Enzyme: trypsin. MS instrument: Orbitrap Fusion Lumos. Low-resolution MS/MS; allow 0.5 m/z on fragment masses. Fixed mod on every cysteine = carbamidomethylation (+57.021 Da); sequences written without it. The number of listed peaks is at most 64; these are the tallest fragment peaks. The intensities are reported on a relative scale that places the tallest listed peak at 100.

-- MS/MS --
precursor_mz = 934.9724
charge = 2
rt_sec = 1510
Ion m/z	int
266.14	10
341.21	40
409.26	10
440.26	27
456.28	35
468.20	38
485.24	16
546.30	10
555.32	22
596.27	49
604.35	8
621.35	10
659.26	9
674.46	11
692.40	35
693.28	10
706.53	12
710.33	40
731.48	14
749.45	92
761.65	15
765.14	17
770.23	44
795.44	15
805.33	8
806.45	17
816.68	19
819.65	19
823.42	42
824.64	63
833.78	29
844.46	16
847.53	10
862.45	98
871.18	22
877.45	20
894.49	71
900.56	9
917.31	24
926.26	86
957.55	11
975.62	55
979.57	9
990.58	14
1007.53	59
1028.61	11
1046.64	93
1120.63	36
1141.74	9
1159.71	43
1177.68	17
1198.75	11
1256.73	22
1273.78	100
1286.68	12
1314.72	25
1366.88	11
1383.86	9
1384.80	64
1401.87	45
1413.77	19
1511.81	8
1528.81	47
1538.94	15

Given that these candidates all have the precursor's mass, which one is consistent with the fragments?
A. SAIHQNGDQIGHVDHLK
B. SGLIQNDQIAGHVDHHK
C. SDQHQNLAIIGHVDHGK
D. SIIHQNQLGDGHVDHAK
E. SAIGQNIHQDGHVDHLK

C
Matching the b and y ions to the spectrum gives 4 for A, 6 for B, 26 for C, 4 for D and 2 for E.

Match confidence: confident
Ions assigned: 341.21 (y3), 440.26 (a4), 456.28 (y4), 468.20 (b4), 555.32 (y5), 596.27 (b5), 674.46 (y6-H2O), 692.40 (y6), 710.33 (b6), 731.48 (y7-H2O), 749.45 (y7), 765.14 (b14 2+), 770.23 (y14 2+), 795.44 (a7), 805.33 (b7-H2O), 806.45 (b7-NH3), 823.42 (b7), 844.46 (y8-H2O), 862.45 (y8), 877.45 (b8-NH3), 894.49 (b8), 926.26 (precursor-H2O 2+), 957.55 (y9-H2O), 975.62 (y9), 979.57 (a9), 990.58 (b9-NH3), 1007.53 (b9), 1028.61 (y10-H2O), 1046.64 (y10), 1120.63 (b10), 1141.74 (y11-H2O), 1159.71 (y11), 1177.68 (b11), 1256.73 (y12-NH3), 1273.78 (y12), 1286.68 (a12), 1314.72 (b12), 1383.86 (y13-H2O), 1384.80 (y13-NH3), 1401.87 (y13), 1413.77 (b13), 1511.81 (b14-NH3), 1528.81 (b14), 1538.94 (y14)